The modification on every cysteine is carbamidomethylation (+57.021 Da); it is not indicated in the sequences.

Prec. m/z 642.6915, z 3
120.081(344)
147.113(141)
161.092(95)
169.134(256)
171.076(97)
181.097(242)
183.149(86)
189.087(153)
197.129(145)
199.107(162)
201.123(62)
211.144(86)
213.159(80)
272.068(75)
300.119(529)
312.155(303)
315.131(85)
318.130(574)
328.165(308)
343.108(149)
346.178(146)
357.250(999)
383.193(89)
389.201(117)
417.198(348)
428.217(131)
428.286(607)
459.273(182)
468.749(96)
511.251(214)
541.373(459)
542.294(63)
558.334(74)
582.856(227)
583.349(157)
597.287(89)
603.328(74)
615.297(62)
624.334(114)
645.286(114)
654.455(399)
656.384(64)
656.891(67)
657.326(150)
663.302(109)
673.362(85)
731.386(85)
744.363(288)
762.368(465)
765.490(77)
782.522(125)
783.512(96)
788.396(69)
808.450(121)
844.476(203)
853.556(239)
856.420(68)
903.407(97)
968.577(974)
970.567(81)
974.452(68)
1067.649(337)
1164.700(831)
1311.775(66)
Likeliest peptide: TSEVPTFPVDAQILAPLK
Assignment confidence: 99%
Runners-up: none close
Error: +0.9 ppm; Bond coverage: 14 of 17; Species: Trichoplusia ni
Fragment ions: 357.250: y3; 968.577: y9; 1164.700: y11; 428.286: y4; 318.130: b3; 300.119: b3-H2O; 762.368: b7; 541.373: y5; 654.455: y6; 417.198: b4; 120.081: imm(F); 1067.649: y10; 328.165: internal-PTF-H2O; 312.155: internal-PVD; 744.363: b7-H2O; 169.134: internal-VP-CO; 181.097: internal-PT-H2O; 853.556: y8; 582.856: y11^2; 511.251: internal-PVDAQ; 199.107: internal-PT; 189.087: b2; 657.326: internal-PTFPVD; 346.178: internal-PTF; 197.129: internal-VP; 147.113: y1; 428.217: internal-DAQI; 782.522: y7; 389.201: a4; 624.334: internal-PVDAQI; 171.076: b2-H2O; 161.092: a2; 597.287: b6-H2O; 383.193: internal-PVDA; 183.149: internal-PL-CO; 211.144: internal-PL; 315.131: internal-DAQ; 765.490: y7-NH3; 656.891: y12^2 isotope; 1311.775: y12; 656.384: y12^2; 542.294: internal-PTFPV; 615.297: b6

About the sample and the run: The study covers Spodoptera frugiperda and Trichoplusia ni. Sample details: strain: High Five; material: cells; extract: tryptic peptides, high pH reversed-phase prefractionated; method: MaxQuant Andromeda peak list, HCD FTMS. The peptides result from digestion with trypsin. Note that fragments of known charge are reported as if singly charged.